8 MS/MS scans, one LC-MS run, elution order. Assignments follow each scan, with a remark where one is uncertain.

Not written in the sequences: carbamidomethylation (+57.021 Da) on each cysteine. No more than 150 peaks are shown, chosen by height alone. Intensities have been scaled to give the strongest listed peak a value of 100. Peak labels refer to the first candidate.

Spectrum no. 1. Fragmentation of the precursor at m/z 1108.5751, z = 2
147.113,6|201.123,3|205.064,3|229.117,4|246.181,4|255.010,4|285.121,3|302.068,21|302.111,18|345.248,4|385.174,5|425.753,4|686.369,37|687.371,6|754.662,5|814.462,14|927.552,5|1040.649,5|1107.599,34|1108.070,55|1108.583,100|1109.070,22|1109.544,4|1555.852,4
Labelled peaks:
* 147.113 = y1
* 201.123 = a2
* 229.117 = b2
* 246.181 = y2
* 345.248 = y3
* 385.174 = b4-18
* 686.369 = y6
* 687.371 = y6 iso1
* 814.462 = y7
* 927.552 = y8
* 1108.070 = precursor(2+)
* 1555.852 = y14
Putative peptide: DISSQEGTEEVILKPEDVVK picked at isotope +1
Confidence in the match: high, 90%
Explained intensity: 40%; Cleavages seen: 8 of 19

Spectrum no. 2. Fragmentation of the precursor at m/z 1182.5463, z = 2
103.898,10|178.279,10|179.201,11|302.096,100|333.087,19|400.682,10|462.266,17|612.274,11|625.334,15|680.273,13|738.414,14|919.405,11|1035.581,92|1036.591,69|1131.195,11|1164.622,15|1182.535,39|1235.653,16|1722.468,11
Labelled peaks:
* 333.087 = internal-CGD
* 462.266 = y4
* 625.334 = y5
* 680.273 = b6
* 738.414 = y6
* 1035.581 = y9
* 1036.591 = y9 iso1
* 1164.622 = y10
* 1235.653 = y11
Putative peptide: LACGDYGN(deam)GAM(ox)AEPSLIYSTVR picked at isotope +2
Confidence in the match: low, 45%
Could also be: LACGDYGNGAM(ox)AEPSLIYSTVR picked at isotope +3 (low, 45%)
The extra dalton could be deamidation or an isotope peak.

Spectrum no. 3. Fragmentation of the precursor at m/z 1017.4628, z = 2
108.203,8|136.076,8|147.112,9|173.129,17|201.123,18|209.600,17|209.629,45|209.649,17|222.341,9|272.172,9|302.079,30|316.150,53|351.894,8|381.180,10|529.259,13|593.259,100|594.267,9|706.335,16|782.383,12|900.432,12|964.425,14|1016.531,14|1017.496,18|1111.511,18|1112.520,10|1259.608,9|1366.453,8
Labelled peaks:
* 136.076 = imm Y
* 147.112 = y1
* 173.129 = a2
* 201.123 = b2
* 316.150 = b3
* 381.180 = y3
* 529.259 = y5-64
* 593.259 = y5
* 594.267 = y5 iso1
* 706.335 = y6
* 1111.511 = y10
* 1112.520 = y10 iso1
Putative peptide: SLDLSENYFSGNLPDSM(ox)K picked at isotope +1
Confidence in the match: high, 90%
Explained intensity: 55%; Cleavages seen: 7 of 17

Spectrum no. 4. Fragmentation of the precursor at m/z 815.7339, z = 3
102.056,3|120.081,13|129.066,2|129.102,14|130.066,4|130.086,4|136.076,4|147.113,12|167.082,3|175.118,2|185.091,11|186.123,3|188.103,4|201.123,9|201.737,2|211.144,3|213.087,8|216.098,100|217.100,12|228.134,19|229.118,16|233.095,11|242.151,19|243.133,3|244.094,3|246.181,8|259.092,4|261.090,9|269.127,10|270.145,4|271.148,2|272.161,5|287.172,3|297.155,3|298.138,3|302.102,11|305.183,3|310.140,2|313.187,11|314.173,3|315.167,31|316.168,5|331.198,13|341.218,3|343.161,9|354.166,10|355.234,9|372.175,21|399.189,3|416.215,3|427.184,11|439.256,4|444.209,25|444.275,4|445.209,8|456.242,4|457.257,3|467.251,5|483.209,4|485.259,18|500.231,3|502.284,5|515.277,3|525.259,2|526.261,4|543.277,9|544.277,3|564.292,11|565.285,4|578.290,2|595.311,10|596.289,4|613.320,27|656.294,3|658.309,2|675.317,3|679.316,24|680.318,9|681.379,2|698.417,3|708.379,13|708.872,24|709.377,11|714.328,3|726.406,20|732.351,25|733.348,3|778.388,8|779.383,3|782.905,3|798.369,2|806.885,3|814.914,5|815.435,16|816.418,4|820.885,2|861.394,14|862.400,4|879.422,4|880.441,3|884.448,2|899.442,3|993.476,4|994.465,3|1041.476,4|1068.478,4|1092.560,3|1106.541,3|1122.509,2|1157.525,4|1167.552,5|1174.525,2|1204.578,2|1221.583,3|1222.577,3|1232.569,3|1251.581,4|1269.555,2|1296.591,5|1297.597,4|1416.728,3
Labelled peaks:
* 102.056 = a1
* 120.081 = imm F
* 175.118 = y1
* 233.095 = a2
* 261.090 = b2
* 564.292 = y5
* 679.316 = y6
* 680.318 = y6 iso1
* 778.388 = y7
* 879.422 = y8
* 993.476 = y9
* 1106.541 = y10
* 1122.509 = b10
* 1204.578 = b11-17
* 1221.583 = b11
* 1222.577 = b11 iso1
Putative peptide: EMFGTEAEKVVDINTVDGFQGR picked at isotope +3
Confidence in the match: high, 85%
Explained intensity: 12%; Cleavages seen: 10 of 21

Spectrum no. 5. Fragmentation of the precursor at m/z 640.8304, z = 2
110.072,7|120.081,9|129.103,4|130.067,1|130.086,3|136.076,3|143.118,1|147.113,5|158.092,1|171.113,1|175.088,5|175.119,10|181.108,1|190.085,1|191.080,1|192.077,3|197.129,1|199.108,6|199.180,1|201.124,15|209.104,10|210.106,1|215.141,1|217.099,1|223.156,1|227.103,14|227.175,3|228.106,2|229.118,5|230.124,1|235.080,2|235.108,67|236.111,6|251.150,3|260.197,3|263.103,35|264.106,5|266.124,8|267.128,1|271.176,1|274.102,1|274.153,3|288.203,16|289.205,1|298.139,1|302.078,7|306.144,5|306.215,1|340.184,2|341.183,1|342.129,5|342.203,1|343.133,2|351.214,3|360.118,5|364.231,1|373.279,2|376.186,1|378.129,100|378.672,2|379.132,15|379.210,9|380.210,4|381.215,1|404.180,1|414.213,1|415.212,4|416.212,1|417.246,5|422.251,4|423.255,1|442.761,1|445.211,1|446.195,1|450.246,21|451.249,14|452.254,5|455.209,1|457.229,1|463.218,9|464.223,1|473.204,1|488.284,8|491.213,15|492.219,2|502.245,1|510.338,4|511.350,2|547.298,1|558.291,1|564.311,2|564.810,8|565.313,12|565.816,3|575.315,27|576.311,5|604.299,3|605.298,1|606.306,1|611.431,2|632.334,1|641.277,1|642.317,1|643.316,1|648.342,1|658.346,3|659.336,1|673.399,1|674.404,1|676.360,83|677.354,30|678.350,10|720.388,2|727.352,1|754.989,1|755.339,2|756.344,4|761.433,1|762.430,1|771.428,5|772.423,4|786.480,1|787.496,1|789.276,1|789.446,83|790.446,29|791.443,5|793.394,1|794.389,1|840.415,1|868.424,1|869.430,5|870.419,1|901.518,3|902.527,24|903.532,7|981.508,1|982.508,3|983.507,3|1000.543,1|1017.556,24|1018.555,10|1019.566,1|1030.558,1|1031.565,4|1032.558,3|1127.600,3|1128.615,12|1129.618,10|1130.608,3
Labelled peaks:
* 120.081 = imm F
* 158.092 = y1-17
* 175.119 = y1
* 197.129 = internal-LT-18
* 199.180 = internal-IL-28
* 201.124 = internal-DI-28
* 215.141 = internal-LT
* 227.175 = internal-IL
* 229.118 = internal-DI
* 230.124 = internal-DI iso1
* 235.108 = a2
* 236.111 = a2 iso1
* 263.103 = b2
* 264.106 = b2 iso1
* 271.176 = y2-17
* 288.203 = y2
* 289.205 = y2 iso1
* 342.203 = internal-DIL
* 360.118 = b3-18
* 376.186 = internal-FDI
* 378.129 = b3
* 379.132 = b3 iso1
* 417.246 = y3
* 442.761 = y8-18(2+)
* 463.218 = a4
* 464.223 = a4 iso1
* 473.204 = b4-18
* 488.284 = y4
* 491.213 = b4
* 492.219 = b4 iso1
* 558.291 = y5-17
* 575.315 = y5
* 604.299 = b5
* 605.298 = b5 iso1
* 658.346 = y6-18
* 659.336 = y6-17
* 676.360 = y6
* 771.428 = y7-18
* 789.446 = y7
* 790.446 = y7 iso1
* 791.443 = y7 iso2
* 902.527 = y8
* 903.532 = y8 iso1
* 1017.556 = y9
* 1018.555 = y9 iso1
* 1019.566 = y9 iso2
Putative peptide: DFDILTSAELR picked at isotope +1
Confidence in the match: very high, 99%
Explained intensity: 64%; Cleavages seen: 9 of 10

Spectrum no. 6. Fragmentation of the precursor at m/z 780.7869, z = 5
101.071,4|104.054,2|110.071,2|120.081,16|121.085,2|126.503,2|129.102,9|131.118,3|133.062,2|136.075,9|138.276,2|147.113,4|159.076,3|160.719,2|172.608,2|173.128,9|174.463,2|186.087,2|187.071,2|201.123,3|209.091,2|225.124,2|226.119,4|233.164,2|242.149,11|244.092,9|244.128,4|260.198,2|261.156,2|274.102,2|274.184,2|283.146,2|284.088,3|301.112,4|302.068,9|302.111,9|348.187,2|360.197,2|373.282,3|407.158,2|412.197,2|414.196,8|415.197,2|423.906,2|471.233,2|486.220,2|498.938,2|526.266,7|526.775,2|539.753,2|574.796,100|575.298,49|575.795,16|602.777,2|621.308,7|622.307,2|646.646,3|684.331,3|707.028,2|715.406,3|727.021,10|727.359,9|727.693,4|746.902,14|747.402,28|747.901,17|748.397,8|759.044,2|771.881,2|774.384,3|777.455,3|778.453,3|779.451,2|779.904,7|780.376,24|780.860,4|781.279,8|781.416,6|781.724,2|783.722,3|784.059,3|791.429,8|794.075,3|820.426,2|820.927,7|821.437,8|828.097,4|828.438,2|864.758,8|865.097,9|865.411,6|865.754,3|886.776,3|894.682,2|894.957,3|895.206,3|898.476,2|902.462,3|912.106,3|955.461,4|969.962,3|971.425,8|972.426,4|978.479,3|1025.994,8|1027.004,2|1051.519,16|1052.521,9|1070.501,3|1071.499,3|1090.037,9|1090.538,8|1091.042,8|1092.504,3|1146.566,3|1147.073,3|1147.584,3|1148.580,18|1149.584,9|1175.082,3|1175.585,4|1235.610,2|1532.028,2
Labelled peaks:
* 101.071 = imm Q
* 104.054 = imm M
* 110.071 = imm H
* 120.081 = imm F
* 121.085 = imm F iso1
* 136.075 = imm Y
* 159.076 = internal-AS
* 173.128 = internal-TV-28
* 186.087 = internal-GQ
* 187.071 = internal-DA
* 201.123 = internal-TV
* 226.119 = b2-18
* 242.149 = internal-QI
* 244.092 = internal-QD
* 244.128 = b2
* 274.102 = internal-DAS
* 301.112 = internal-GQD
* 360.197 = y3
* 414.196 = internal-LGQD
* 415.197 = internal-PPYG
* 526.266 = y9(2+)
* 574.796 = y10(2+)
* 575.298 = y10(2+) iso1
* 575.795 = y10(2+) iso2
* 621.308 = y5
* 622.307 = y5 iso1
* 646.646 = b17(3+)
* 684.331 = b18(3+)
* 727.021 = b19(3+)
* 727.359 = b19(3+) iso1
* 727.693 = b19(3+) iso2
* 774.384 = y7-17
* 780.376 = precursor(5+)
* 783.722 = b21(3+)
* 784.059 = b21(3+) iso1
* 864.758 = b23(3+)
* 865.097 = b23(3+) iso1
* 1025.994 = b18(2+)
* 1051.519 = y9
* 1052.521 = y9 iso1
* 1090.037 = b19(2+)
* 1090.538 = b19(2+) iso1
* 1091.042 = b19(2+) iso2
* 1146.566 = b20(2+)
* 1147.073 = b20(2+) iso1
* 1147.584 = b20(2+) iso2
* 1148.580 = y10
* 1149.584 = y10 iso1
* 1175.082 = b21(2+)
* 1175.585 = b21(2+) iso1
* 1235.610 = y11
Putative peptide: DKAYAQIHLDDMTVHQALQLGQDASPPYGIFNGQR picked at isotope +2
Confidence in the match: high, 90%
Explained intensity: 61%; Cleavages seen: 12 of 34

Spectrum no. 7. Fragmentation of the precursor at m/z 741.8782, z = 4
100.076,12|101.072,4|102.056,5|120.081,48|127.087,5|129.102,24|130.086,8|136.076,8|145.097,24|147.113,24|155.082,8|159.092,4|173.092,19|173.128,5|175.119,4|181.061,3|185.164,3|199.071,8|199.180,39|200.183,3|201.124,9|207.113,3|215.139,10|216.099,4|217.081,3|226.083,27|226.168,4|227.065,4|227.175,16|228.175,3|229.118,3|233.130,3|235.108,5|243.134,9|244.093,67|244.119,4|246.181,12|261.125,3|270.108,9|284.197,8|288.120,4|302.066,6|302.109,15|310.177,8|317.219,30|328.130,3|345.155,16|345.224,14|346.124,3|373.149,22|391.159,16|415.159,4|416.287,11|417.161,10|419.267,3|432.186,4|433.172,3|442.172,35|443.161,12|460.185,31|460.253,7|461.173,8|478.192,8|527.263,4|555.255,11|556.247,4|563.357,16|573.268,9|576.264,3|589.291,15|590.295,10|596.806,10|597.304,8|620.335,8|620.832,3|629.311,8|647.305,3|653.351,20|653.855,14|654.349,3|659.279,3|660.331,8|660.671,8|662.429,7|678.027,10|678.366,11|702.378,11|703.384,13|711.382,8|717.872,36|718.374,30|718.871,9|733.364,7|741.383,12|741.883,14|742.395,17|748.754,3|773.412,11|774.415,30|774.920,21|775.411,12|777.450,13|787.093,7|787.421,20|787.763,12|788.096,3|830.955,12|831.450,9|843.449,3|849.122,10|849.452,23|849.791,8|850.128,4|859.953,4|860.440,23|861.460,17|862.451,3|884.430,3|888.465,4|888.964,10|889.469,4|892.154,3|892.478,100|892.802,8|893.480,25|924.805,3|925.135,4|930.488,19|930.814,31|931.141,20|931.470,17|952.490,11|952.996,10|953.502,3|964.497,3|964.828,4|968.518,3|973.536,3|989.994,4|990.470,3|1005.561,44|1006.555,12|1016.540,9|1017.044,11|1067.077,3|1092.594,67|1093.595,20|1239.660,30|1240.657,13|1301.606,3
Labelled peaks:
* 101.072 = imm Q
* 102.056 = imm E
* 129.102 = y1-18
* 130.086 = y1-17
* 136.076 = imm Y
* 145.097 = a2
* 147.113 = y1
* 155.082 = b2-18
* 159.092 = imm W
* 173.092 = b2
* 270.108 = b3-18
* 288.120 = b3
* 310.177 = y2
* 346.124 = internal-TDE
* 417.161 = b4
* 596.806 = y10(2+)
* 597.304 = y10(2+) iso1
* 653.351 = y11(2+)
* 653.855 = y11(2+) iso1
* 678.027 = y17(3+)
* 678.366 = y17(3+) iso1
* 717.872 = y12(2+)
* 718.374 = y12(2+) iso1
* 718.871 = y12(2+) iso2
* 748.754 = y19(3+)
* 774.415 = y13(2+)
* 774.920 = y13(2+) iso1
* 787.093 = y20(3+)
* 787.421 = y20(3+) iso1
* 830.955 = y14(2+)
* 831.450 = y14(2+) iso1
* 849.122 = y21(3+)
* 849.452 = y21(3+) iso1
* 849.791 = y21(3+) iso2
* 850.128 = y21(3+) iso3
* 888.465 = y15(2+)
* 888.964 = y15(2+) iso1
* 889.469 = y15(2+) iso2
* 930.488 = y23(3+)
* 952.490 = y16(2+)
* 952.996 = y16(2+) iso1
* 953.502 = y16(2+) iso2
* 1016.540 = y17(2+)
* 1017.044 = y17(2+) iso1
* 1301.606 = b11
Putative peptide: ATDEWDLVKQDLIELGRPQQQTSYK picked at isotope +3
Confidence in the match: very high, 98%
Explained intensity: 29%; Cleavages seen: 15 of 24

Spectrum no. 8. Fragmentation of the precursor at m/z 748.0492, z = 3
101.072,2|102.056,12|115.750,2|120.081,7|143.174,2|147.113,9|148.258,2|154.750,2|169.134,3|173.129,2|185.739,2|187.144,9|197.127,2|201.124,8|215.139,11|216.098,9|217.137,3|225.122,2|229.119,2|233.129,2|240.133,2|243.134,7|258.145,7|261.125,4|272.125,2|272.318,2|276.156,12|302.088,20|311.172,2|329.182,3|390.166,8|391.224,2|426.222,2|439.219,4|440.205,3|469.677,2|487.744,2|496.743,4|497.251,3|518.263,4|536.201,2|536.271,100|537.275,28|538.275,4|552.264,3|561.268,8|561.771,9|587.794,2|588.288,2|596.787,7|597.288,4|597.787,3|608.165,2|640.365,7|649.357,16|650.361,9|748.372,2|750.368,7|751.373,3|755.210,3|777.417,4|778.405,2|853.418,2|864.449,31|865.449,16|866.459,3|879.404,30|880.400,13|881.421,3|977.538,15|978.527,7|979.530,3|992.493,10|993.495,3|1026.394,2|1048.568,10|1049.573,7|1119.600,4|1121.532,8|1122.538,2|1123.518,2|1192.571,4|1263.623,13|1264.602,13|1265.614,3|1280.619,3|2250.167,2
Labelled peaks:
* 101.072 = imm Q
* 102.056 = imm E
* 120.081 = imm F
* 147.113 = y1
* 173.129 = internal-TV-28
* 201.124 = internal-TV
* 215.139 = internal-EI-28
* 216.098 = internal-SQ
* 225.122 = internal-EI-18
* 229.119 = internal-VE
* 233.129 = internal-PY-28
* 243.134 = internal-EI
* 258.145 = y2-18
* 261.125 = internal-PY
* 272.125 = internal-EAA
* 276.156 = y2
* 311.172 = internal-LSQ-18
* 329.182 = internal-LSQ
* 390.166 = internal-PYE
* 439.219 = y3
* 440.205 = b7(2+)
* 487.744 = b8-18(2+)
* 496.743 = b8(2+)
* 518.263 = y4-18
* 536.271 = y4
* 537.275 = y4 iso1
* 538.275 = y4 iso2
* 552.264 = b9-18(2+)
* 561.268 = b9(2+)
* 561.771 = b9(2+) iso1
* 596.787 = b10(2+)
* 597.288 = b10(2+) iso1
* 597.787 = b10(2+) iso2
* 649.357 = y5
* 650.361 = y5 iso1
* 750.368 = b6
* 751.373 = b6 iso1
* 777.417 = y6
* 864.449 = y7
* 865.449 = y7 iso1
* 866.459 = y7 iso2
* 879.404 = b7
* 880.400 = b7 iso1
* 977.538 = y8
* 992.493 = b8
* 993.495 = b8 iso1
* 1048.568 = y9
* 1049.573 = y9 iso1
* 1119.600 = y10
* 1121.532 = b9
* 1122.538 = b9 iso1
* 1192.571 = b10
Putative peptide: FRDMTVEIEAALSQIPYEK picked at isotope +2
Confidence in the match: very high, 99%
Explained intensity: 79%; Cleavages seen: 13 of 18

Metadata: Derived from Arabidopsis thaliana. Experimental condition: strain: Columbia-0; genotype: wild type. Digestion protease: trypsin. For these measurements the instrument was Q Exactive HF and fragmentation was done by HCD.